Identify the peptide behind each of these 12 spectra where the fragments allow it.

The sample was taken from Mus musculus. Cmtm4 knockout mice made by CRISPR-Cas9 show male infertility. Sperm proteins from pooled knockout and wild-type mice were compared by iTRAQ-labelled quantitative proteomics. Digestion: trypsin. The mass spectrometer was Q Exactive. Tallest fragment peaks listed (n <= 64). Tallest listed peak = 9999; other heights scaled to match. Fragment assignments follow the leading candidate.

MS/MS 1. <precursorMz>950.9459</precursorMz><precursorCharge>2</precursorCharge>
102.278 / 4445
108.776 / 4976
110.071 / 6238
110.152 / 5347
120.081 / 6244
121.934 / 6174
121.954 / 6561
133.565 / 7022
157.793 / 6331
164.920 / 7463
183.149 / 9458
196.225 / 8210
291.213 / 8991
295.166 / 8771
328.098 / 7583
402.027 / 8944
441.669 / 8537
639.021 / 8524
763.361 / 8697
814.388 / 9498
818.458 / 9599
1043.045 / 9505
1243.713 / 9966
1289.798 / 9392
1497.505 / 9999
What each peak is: -
Leading candidate: unassigned

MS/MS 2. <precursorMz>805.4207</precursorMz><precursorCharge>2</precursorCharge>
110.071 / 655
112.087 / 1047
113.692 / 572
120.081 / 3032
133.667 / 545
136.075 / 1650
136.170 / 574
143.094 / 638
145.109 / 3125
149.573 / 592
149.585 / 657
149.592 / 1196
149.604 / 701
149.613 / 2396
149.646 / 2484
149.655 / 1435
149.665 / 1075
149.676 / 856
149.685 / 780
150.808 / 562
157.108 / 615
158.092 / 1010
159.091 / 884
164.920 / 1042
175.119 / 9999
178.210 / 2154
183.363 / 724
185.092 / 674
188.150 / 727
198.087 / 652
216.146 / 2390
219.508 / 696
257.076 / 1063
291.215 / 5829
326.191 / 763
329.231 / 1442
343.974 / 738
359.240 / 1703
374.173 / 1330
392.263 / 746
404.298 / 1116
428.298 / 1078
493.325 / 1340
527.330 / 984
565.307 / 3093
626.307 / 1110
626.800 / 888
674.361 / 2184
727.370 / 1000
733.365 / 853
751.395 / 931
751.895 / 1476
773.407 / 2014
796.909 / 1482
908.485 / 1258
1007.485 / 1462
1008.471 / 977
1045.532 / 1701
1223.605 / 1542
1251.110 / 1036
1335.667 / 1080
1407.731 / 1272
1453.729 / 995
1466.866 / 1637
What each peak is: -
Leading candidate: unidentified

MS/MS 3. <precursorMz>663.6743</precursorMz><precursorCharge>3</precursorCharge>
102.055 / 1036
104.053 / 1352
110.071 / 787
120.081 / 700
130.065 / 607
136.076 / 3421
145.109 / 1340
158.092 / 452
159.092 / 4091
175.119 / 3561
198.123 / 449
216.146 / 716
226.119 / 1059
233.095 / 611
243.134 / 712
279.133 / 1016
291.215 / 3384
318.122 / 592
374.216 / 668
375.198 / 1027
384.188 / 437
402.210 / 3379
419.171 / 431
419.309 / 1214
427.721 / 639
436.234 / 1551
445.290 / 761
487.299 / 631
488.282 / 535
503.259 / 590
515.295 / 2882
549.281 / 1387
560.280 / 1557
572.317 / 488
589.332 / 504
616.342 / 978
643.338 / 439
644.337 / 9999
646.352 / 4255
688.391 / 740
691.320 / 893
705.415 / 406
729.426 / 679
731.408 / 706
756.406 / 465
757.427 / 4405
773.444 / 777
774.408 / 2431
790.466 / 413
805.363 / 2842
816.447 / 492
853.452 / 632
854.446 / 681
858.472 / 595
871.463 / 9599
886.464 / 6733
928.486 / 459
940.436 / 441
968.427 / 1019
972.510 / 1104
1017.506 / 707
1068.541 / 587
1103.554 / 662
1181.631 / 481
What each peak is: -
Leading candidate: none found

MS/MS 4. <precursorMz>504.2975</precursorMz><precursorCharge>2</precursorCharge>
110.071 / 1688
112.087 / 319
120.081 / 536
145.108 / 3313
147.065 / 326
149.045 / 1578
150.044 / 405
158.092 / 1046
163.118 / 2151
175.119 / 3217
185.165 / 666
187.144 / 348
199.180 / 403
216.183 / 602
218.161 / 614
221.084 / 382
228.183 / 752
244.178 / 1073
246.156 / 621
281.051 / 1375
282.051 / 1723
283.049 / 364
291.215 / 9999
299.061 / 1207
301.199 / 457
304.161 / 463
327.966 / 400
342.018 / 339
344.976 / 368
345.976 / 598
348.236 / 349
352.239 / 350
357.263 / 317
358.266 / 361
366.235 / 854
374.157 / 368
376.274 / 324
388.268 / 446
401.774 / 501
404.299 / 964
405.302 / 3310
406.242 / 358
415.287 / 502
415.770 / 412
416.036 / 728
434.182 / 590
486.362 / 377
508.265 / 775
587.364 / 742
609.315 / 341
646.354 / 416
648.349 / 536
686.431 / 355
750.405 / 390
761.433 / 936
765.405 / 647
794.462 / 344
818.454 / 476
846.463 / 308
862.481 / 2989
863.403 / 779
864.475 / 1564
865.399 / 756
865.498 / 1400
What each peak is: -
Leading candidate: unidentified

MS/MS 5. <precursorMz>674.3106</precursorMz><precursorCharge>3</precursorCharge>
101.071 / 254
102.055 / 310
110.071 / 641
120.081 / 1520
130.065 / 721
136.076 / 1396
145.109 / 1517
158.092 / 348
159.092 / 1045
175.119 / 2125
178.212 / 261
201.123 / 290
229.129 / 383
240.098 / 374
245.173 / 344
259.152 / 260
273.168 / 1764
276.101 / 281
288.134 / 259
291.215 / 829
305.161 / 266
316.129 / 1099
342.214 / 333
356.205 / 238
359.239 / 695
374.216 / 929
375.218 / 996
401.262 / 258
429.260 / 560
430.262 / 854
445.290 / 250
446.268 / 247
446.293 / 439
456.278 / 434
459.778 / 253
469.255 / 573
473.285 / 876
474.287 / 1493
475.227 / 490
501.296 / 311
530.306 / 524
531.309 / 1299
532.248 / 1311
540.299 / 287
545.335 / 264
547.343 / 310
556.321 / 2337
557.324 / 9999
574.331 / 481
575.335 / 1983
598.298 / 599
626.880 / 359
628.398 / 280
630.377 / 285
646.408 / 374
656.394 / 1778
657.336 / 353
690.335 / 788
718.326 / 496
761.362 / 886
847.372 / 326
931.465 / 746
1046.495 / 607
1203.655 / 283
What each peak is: -
Leading candidate: unknown

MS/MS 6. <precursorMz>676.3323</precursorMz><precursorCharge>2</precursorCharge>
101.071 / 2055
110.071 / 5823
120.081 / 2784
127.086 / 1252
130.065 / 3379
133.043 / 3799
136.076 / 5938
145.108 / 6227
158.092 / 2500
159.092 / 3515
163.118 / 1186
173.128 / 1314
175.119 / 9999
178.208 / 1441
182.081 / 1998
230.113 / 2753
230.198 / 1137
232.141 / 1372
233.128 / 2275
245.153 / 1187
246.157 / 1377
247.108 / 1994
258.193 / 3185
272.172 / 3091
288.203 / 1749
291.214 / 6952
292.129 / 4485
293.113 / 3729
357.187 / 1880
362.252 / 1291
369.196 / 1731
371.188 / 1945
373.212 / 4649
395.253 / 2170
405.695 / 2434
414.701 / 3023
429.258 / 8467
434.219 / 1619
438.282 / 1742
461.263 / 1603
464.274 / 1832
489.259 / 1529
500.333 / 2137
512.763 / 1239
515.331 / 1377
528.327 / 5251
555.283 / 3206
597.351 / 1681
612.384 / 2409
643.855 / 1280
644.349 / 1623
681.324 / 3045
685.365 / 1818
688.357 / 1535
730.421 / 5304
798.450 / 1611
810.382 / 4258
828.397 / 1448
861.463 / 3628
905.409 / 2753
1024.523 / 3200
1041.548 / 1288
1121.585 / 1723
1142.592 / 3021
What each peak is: -
Leading candidate: unidentified

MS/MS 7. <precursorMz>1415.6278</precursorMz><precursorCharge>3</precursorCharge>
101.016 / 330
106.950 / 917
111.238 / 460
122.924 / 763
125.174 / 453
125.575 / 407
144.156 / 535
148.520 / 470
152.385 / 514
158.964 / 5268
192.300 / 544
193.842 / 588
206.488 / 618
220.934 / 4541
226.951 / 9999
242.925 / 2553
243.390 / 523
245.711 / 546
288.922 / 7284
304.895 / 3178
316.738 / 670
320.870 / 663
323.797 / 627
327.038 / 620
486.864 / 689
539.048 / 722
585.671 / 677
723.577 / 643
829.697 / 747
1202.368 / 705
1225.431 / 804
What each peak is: -
Leading candidate: unknown

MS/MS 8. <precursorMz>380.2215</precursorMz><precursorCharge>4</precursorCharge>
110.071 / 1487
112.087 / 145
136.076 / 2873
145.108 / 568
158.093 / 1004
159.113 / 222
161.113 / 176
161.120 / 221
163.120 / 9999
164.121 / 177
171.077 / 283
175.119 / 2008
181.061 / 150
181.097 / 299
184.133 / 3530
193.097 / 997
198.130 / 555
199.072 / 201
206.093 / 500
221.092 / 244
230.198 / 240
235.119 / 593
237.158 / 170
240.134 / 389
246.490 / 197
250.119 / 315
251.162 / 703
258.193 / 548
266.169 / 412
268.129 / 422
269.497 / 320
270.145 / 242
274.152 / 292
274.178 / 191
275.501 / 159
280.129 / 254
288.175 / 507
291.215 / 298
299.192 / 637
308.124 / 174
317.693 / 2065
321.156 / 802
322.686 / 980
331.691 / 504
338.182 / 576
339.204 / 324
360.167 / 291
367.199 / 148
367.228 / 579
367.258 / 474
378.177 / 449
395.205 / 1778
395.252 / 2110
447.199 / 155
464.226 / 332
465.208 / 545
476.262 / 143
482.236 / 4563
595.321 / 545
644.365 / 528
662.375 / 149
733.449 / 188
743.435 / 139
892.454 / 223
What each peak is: -
Leading candidate: unknown

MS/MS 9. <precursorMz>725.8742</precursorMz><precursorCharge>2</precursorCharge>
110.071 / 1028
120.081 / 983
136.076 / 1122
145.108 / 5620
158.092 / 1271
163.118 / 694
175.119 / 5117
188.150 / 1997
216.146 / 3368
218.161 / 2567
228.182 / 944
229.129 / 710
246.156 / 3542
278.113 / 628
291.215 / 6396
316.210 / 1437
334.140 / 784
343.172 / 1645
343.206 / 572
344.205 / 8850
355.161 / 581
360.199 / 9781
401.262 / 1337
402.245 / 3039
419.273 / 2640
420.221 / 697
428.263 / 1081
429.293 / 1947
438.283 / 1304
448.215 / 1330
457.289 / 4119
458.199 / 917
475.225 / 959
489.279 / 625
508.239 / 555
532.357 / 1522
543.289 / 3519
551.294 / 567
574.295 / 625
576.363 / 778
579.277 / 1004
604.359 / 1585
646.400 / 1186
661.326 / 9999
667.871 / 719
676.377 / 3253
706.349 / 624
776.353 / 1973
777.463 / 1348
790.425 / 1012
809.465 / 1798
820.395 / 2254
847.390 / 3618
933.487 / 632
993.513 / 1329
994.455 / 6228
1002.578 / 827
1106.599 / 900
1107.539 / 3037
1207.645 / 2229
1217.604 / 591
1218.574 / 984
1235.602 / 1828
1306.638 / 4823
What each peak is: -
Leading candidate: none found

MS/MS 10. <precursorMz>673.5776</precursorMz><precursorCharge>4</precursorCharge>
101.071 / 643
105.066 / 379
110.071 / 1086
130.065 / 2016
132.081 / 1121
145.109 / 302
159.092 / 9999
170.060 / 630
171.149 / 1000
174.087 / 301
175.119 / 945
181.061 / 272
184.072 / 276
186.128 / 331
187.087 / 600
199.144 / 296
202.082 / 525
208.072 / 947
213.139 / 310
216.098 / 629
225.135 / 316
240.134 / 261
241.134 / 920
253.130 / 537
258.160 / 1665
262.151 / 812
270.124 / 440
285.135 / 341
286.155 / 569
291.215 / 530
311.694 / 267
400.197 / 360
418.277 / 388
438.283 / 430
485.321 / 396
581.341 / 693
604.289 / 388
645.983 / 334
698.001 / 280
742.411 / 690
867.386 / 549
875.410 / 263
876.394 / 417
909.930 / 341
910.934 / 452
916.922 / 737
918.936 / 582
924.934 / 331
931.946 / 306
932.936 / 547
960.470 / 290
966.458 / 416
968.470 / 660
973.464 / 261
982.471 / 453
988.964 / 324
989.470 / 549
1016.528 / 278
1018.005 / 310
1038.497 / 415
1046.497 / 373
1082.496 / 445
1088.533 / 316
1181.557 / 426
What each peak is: -
Leading candidate: no reliable match

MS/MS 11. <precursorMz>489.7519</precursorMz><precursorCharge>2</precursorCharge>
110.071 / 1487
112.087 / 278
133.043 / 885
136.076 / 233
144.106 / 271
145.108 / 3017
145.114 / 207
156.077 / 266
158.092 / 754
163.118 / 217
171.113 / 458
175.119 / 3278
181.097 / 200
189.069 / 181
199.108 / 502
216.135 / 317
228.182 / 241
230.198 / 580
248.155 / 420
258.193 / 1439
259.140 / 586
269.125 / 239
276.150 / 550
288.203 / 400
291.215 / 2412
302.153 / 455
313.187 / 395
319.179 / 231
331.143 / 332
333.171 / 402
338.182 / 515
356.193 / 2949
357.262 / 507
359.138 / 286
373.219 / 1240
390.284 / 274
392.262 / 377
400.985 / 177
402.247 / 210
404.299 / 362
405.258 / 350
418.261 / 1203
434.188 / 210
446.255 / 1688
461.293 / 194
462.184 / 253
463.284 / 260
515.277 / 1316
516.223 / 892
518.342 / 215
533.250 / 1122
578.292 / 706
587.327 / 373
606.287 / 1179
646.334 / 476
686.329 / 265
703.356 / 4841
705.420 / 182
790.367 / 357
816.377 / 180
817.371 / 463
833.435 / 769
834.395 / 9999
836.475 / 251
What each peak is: 175.119 y1, 373.219 y3, 646.334 y5, 703.356 y6, 276.150 b1, 333.171 b2, 606.287 b4, 158.092 y1-NH3, 356.193 y3-NH3, 686.329 y6-NH3, 248.155 a1, 578.292 a4, 331.143 internal-GSW, 112.087 immonium R-NH3, 145.108 tag ion
Leading candidate: [iTRAQ4plex]-MGSWTPR
ID confidence: speculative, 25%

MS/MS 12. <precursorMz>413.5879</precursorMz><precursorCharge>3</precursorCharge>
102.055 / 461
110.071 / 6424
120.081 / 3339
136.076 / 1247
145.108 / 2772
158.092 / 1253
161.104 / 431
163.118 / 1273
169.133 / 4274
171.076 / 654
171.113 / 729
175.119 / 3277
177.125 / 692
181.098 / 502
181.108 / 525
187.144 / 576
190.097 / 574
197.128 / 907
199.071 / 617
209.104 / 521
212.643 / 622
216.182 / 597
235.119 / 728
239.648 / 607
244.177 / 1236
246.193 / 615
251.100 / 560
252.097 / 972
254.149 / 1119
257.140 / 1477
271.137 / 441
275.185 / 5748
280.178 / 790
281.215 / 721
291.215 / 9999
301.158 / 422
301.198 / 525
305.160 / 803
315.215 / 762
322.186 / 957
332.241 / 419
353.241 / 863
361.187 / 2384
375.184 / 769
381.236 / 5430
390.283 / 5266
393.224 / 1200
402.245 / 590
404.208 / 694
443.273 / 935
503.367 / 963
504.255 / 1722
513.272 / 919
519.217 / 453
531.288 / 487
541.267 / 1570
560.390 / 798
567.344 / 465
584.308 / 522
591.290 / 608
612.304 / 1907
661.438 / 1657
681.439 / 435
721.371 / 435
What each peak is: 175.119 y1, 322.186 y2, 239.648 y3^2+, 244.177 b1, 381.236 b2, 158.092 y1-NH3, 305.160 y2-NH3, 216.182 a1, 353.241 a2, 110.071 immonium H, 120.081 immonium F, 145.108 tag ion
Leading candidate: [iTRAQ4plex]-VHALPVRFR
ID confidence: speculative, 25%